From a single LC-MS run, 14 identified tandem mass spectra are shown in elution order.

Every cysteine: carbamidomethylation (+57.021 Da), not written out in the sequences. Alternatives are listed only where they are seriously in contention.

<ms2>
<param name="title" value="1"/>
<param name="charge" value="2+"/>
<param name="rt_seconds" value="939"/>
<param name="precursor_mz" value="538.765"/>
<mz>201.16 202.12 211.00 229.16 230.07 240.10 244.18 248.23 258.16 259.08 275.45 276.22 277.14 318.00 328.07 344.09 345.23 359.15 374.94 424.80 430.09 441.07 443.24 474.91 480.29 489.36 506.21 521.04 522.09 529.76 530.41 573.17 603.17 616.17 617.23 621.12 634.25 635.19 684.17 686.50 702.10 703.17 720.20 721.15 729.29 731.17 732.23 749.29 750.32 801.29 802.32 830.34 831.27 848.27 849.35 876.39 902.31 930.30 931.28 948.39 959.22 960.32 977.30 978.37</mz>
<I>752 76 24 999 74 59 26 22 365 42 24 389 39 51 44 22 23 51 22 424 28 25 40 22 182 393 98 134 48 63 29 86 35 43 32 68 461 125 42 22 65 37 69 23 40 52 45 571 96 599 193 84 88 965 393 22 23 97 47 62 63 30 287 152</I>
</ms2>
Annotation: y2 at 276.22 | y5 at 634.25 | y6 at 749.29 | y7 at 848.27 | y7^2 at 424.80 | y8 at 977.30 | y8^2 at 489.36 | b2 at 229.16 | b3 at 328.07 | b4 at 443.24 | b7 at 801.29 | b8 at 930.30 | y5-18 at 616.17 | y6-18 at 731.17 | y7-18 at 830.34 | y7-17 at 831.27 | y8-18^2 at 480.29 | b2-18 at 211.00 | a2 at 201.16 | y5+i at 635.19 | y6+i at 750.32 | b7+i at 802.32 | y7+i at 849.35 | b8+i at 931.28 | y8+i at 978.37
Proposed sequence: VEVDSRDEK
Certainty: 99%
Other contenders: n/a
Cleavages seen: 6 of 8
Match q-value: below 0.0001

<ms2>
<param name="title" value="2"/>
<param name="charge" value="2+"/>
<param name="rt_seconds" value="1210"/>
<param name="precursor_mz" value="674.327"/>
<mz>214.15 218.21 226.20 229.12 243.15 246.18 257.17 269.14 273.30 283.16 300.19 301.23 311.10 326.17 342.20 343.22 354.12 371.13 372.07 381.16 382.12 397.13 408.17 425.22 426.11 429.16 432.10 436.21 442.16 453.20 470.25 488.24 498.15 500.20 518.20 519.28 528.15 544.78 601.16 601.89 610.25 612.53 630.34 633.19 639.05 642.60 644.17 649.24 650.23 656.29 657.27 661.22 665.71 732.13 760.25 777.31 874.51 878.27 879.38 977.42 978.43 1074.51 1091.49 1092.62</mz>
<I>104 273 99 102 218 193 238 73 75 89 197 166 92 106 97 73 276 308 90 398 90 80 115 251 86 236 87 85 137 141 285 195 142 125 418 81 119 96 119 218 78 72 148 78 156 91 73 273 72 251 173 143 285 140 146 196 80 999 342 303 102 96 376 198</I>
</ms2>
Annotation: y2 at 218.21 | y3 at 381.16 | y4 at 518.20 | y5 at 649.24 | y6 at 777.31 | y7 at 878.27 | y8 at 977.42 | y9 at 1091.49 | y10^2 at 610.25 | b3 at 257.17 | b4 at 371.13 | b5 at 470.25 | y4-18 at 500.20 | y6-17 at 760.25 | b4-17 at 354.12 | b5-17 at 453.20 | a3 at 229.12 | a5 at 442.16 | b4+i at 372.07 | y3+i at 382.12 | y4+i at 519.28 | y5+i at 650.23 | y7+i at 879.38 | y8+i at 978.43 | y9+i at 1092.62
Proposed sequence: AGQNVTQMHYAK
Certainty: 99%
Other contenders: n/a
Cleavages seen: 9 of 11
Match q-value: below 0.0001

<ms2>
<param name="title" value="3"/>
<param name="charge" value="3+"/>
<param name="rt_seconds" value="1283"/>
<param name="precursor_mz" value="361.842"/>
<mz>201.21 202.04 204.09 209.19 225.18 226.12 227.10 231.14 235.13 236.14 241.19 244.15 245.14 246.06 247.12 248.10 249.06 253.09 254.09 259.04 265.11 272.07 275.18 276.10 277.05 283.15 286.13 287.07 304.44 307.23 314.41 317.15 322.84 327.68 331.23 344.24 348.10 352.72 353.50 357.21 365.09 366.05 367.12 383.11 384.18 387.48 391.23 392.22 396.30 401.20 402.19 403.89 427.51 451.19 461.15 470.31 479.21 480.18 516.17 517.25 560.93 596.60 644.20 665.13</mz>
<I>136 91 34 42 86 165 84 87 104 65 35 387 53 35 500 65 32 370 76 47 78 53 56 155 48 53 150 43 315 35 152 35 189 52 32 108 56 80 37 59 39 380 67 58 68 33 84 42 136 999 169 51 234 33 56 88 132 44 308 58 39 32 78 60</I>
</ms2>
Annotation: y2 at 304.44 | y3 at 401.20 | y3^2 at 201.21 | y4 at 516.17 | y5^2 at 322.84 | y6^2 at 396.30 | y2-18 at 286.13 | a2 at 265.11 | y3+i at 402.19 | y4+i at 517.25
Proposed sequence: EYFKDPER
Certainty: 98%
Other contenders: n/a
Cleavages seen: 5 of 7
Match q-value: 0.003

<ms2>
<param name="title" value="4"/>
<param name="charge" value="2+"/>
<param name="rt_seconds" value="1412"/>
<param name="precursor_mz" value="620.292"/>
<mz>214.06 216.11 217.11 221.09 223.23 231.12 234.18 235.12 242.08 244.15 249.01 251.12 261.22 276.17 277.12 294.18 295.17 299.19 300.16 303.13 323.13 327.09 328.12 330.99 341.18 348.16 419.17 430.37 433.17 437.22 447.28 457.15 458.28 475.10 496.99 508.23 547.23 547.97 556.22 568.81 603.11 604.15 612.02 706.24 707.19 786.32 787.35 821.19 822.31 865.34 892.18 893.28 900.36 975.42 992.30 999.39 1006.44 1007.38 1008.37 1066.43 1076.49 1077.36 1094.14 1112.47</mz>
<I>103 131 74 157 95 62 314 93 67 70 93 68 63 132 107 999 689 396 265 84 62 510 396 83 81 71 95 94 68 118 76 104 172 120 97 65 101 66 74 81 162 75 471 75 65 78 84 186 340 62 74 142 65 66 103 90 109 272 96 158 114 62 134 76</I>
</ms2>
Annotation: y2 at 234.18 | y3 at 348.16 | y4 at 419.17 | b2 at 249.01 | b5 at 706.24 | b6 at 821.19 | b8 at 1006.44 | y2-18 at 216.11 | y7-18 at 787.35 | b2-18 at 231.12 | b9-17 at 1076.49 | a2 at 221.09 | b9^2 or y9^2 at 547.23 | b9-17+i at 1077.36
Proposed sequence: FTWRDDANSK
Certainty: 99%
Other contenders: n/a
Cleavages seen: 5 of 9
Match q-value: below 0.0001

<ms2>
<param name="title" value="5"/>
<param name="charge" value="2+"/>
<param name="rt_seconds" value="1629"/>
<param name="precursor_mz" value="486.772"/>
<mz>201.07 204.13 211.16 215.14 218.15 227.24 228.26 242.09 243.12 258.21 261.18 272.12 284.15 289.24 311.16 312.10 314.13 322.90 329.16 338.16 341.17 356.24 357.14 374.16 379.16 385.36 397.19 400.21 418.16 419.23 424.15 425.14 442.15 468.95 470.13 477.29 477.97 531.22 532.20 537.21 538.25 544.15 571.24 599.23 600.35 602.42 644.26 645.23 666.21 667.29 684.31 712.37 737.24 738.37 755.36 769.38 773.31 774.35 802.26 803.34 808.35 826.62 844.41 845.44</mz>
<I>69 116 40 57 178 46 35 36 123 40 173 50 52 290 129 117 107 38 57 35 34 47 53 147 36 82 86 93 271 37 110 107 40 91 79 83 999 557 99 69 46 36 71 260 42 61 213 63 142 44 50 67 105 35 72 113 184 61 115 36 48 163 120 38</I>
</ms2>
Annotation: y2 at 218.15 | y3 at 289.24 | y4 at 418.16 | y5 at 531.22 | y6 at 644.26 | y7 at 773.31 | y8 at 844.41 | b3 at 329.16 | b4 at 442.15 | b6 at 684.31 | y3-17 at 272.12 | y4-18 at 400.21 | b3-18 at 311.16 | b4-18 at 424.15 | b5-18 at 537.21 | b6-18 at 666.21 | b7-18 at 737.24 | b8-18 at 808.35 | parent-18^2 at 477.97 | y4+i at 419.23 | y5+i at 532.20 | y6+i at 645.23 | y7+i at 774.35 | y8+i at 845.44
Proposed sequence: QAEILEAAK
Certainty: 99%
Other contenders: n/a
Cleavages seen: 7 of 8
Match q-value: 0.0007

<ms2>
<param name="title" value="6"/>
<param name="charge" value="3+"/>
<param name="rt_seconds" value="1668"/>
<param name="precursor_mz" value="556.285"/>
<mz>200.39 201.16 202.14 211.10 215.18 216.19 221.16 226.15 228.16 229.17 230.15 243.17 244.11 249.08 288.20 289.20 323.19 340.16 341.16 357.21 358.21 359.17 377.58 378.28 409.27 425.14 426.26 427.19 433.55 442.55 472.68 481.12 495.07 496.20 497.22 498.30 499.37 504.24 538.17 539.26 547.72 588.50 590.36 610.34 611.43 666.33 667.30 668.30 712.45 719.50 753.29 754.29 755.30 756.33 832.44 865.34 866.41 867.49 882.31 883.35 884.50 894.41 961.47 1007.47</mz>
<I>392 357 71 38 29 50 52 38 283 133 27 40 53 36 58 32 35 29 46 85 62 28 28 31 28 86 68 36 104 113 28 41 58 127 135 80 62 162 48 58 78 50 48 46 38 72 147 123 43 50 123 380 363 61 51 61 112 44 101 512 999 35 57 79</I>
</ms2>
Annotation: y5 at 590.36 | y7 at 832.44 | y8 at 961.47 | y10^2 at 588.50 | y12^2 at 712.45 | b2 at 244.11 | b9^2 at 539.26 | b2-18 at 226.15 | a2 at 216.19
Proposed sequence: NETFTIENQSSIRK
Certainty: 90%
Other contenders: n/a
Cleavages seen: 5 of 13
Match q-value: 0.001

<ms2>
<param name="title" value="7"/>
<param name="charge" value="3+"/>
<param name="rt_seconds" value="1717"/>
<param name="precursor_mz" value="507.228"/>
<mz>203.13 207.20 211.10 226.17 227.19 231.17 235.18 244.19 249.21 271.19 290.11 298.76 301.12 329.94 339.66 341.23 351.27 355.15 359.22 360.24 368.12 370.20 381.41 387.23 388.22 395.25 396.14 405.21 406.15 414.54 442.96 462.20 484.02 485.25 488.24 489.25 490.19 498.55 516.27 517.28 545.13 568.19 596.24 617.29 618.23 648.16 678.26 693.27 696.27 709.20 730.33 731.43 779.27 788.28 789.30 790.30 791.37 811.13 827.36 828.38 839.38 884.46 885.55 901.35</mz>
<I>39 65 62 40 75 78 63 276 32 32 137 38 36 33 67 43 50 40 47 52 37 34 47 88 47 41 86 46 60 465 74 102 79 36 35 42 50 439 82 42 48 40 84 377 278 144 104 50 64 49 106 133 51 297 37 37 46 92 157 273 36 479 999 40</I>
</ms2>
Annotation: y2 at 290.11 | y3 at 405.21 | y4 at 462.20 | y5 at 648.16 | y6^2 at 406.15 | b5 at 596.24 | y3-18 at 387.23
Proposed sequence: ASHYHLYWGDDR
Certainty: 90%
Other contenders: n/a
Cleavages seen: 6 of 11
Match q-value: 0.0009

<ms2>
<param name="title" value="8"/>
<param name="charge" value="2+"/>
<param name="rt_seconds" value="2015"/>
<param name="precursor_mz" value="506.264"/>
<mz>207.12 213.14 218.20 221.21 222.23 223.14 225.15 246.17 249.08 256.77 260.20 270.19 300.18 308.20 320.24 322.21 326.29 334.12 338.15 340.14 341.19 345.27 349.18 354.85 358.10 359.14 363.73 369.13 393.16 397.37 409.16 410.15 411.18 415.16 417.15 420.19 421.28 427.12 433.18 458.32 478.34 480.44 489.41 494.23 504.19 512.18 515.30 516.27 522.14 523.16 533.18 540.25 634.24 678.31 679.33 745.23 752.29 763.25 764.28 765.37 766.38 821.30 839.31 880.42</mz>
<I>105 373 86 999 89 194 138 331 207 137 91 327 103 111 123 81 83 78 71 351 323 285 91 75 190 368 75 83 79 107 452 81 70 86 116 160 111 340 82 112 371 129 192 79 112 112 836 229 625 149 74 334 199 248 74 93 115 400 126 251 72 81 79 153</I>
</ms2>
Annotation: y2 at 218.20 | y3 at 349.18 | y4 at 420.19 | y5 at 533.18 | y6 at 634.24 | y7 at 763.25 | b2 at 249.08 | a2 at 221.21 | y7+i at 764.28
Proposed sequence: TFETIAMAK
Certainty: 99%
Other contenders: n/a
Cleavages seen: 6 of 8
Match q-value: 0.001

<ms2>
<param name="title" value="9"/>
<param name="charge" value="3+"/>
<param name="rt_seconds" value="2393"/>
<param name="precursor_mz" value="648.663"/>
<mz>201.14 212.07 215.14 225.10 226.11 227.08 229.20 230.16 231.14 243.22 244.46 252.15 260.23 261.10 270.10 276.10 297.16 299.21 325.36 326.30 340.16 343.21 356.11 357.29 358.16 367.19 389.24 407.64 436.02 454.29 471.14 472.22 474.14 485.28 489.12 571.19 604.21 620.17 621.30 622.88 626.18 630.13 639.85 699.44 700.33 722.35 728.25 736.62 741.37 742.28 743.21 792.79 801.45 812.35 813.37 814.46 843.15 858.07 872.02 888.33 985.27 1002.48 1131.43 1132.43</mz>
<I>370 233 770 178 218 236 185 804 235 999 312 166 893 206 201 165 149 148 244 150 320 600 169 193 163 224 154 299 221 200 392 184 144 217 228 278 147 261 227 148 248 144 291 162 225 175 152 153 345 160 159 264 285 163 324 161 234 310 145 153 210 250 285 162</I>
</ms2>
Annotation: y2 at 260.23 | y4 at 489.12 | y5 at 626.18 | y6 at 741.37 | y7 at 888.33 | y8 at 1002.48 | y9 at 1131.43 | y10^2 at 622.88 | y13^2 at 801.45 | y14^2 at 858.07 | b2 at 230.16 | b3 at 343.21 | b6 at 700.33 | b7 at 813.37 | b14^2 at 843.15 | b4-18 at 454.29 | y6+i at 742.28 | b7+i at 814.46 | y9+i at 1132.43
Proposed sequence: TKIEIDIENFDHNDIK
Certainty: 99%
Other contenders: n/a
Cleavages seen: 10 of 15
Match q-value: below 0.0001

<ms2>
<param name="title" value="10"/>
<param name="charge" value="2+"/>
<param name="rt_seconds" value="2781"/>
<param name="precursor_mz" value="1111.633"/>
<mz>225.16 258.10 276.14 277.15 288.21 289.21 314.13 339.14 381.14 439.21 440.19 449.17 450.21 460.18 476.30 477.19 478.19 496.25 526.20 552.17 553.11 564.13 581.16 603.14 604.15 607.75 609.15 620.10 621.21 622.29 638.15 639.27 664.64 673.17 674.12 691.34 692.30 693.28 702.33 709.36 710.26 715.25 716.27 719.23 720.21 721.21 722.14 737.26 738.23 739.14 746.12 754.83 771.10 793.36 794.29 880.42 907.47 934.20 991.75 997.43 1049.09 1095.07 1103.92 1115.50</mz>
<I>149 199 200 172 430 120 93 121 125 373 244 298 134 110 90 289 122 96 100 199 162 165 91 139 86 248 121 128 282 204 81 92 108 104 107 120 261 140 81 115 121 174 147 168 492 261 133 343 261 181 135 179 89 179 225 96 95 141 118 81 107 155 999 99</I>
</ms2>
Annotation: y2 at 288.21 | y4 at 460.18 | y7 at 793.36 | b4 at 526.20 | b5 at 639.27 | b7 at 880.42 | b2-17 at 225.16
Proposed sequence: KLHFLLQDLHALPHVGDIR
Certainty: 90%
Other contenders: n/a
Cleavages seen: 6 of 18
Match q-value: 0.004

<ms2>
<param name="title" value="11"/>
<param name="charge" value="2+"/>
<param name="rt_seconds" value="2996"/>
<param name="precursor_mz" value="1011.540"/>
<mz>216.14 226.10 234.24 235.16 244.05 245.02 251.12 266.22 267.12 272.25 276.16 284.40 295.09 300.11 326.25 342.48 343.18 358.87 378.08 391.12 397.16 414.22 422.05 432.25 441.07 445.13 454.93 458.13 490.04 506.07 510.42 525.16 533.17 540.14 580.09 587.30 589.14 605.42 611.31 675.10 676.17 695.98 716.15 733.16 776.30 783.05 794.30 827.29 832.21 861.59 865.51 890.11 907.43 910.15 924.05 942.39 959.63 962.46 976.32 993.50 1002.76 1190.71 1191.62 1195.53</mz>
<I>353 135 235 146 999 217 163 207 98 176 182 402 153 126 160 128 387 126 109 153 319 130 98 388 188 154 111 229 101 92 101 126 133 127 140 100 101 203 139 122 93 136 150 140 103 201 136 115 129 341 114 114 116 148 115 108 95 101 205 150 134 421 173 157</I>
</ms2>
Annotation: y2 at 284.40 | y3 at 397.16 | y4 at 510.42 | y5 at 611.31 | y7 at 861.59 | y10 at 1190.71 | y13^2 at 783.05 | y15^2 at 890.11 | b2 at 244.05 | b3 at 343.18 | b4 at 458.13 | b5 at 605.42 | b6 at 733.16 | b7 at 832.21 | y2-18 at 266.22 | b2-18 at 226.10 | b3-17 at 326.25 | b4-17 at 441.07 | b5-18 at 587.30 | a2 at 216.14 | parent-18^2 at 1002.76 | y10+i at 1191.62
Proposed sequence: NEVDFQVTIDHLTLLHK
Certainty: 99%
Other contenders: n/a
Cleavages seen: 11 of 16
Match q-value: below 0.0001

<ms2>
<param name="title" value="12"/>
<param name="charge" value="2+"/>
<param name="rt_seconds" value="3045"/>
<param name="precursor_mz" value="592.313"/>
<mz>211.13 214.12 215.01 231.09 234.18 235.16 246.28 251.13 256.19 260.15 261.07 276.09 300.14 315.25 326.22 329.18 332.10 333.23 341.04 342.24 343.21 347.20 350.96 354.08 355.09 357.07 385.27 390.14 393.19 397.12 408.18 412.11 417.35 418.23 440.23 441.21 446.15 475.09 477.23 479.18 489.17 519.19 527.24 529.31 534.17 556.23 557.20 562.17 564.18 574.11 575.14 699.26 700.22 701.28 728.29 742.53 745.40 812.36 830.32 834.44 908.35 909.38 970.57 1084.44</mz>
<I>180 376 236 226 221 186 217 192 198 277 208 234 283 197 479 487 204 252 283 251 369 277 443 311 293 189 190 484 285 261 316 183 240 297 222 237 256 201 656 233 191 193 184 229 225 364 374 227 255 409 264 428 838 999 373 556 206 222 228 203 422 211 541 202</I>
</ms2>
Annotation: y2 at 246.28 | y3 at 393.19 | y4 at 556.23 | y5 at 742.53 | y7 at 970.57 | y8 at 1084.44 | b2 at 214.12 | b3 at 329.18
Proposed sequence: VNDLWYFVK
Certainty: 99%
Other contenders: n/a
Cleavages seen: 7 of 8
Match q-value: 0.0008

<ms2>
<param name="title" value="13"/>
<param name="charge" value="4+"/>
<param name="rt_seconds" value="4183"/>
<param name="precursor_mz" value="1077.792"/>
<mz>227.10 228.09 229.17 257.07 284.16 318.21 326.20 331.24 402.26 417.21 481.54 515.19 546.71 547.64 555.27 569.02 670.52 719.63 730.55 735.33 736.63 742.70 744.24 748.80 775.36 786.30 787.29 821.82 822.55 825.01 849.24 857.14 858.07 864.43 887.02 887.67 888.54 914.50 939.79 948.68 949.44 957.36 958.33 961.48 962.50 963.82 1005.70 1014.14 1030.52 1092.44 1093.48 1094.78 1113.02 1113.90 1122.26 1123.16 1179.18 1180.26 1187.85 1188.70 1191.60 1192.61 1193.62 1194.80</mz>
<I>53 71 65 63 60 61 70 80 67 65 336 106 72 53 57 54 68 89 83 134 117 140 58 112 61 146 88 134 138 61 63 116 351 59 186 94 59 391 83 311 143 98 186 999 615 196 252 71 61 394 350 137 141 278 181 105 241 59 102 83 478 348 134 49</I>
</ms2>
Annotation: y3 at 331.24 | y4 at 402.26 | y5 at 515.19 | y7 at 735.33 | y8 at 864.43 | y9 at 961.48 | y9^2 at 481.54 | y10 at 1092.44 | y10^2 at 546.71 | y11 at 1191.60 | b5 at 555.27 | b14^2 at 821.82 | b17^2 at 957.36 | b18^2 at 1014.14 | b20^2 at 1122.26 | b21^2 at 1187.85 | b24^3 at 887.02 | b26^3 at 939.79 | y2-17 at 257.07 | b20-18^2 at 1113.02 | b13^2 or b21-18^3 at 786.30 | y9+i at 962.50 | y11+i at 1192.61
Proposed sequence: ELAQLLEEHHEEIAALSIESMVQGASGMIVMPEGYLAGVR
Certainty: 98%
Other contenders: n/a
Cleavages seen: 16 of 39
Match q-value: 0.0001

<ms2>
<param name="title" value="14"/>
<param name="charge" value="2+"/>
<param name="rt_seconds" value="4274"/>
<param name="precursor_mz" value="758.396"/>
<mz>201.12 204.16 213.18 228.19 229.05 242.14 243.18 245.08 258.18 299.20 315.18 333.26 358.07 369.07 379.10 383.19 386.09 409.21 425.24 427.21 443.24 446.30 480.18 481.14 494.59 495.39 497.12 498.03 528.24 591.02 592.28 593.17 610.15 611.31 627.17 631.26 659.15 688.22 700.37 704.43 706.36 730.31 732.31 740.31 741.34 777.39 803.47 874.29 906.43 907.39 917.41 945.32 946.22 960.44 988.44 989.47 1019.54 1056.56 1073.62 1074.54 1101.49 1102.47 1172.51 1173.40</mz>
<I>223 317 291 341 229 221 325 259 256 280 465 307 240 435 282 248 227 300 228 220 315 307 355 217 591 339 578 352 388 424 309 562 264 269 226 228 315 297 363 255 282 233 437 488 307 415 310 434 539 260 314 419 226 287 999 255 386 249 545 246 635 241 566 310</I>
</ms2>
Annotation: y3 at 409.21 | y4 at 480.18 | y6 at 706.36 | y7 at 777.39 | y8 at 906.43 | y9 at 1019.54 | b4 at 369.07 | b5 at 497.12 | b6 at 610.15 | b6-18 at 592.28 | b6-17 or y5 at 593.17 | y8+i at 907.39
Proposed sequence: [Gln->pyro-Glu]-QGAEQIEAILASFR
Certainty: 99%
Other contenders: n/a
Cleavages seen: 7 of 13
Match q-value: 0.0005

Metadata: The biological source of the sample is Bacillus subtilis subsp. subtilis NCIB 3610 = ATCC 6051 = DSM 10. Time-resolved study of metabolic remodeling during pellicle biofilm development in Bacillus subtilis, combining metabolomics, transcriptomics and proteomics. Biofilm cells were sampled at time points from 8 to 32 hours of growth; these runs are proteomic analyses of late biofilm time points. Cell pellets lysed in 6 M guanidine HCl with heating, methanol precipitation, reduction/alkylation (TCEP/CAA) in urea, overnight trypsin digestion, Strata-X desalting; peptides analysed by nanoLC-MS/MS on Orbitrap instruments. Sample details: strain: NCIB 3610; material: pellicle biofilm cells; time: 28 h. Digestion: trypsin. How were the ions fragmented? By HCD. Fragment tolerance: 0.5 m/z.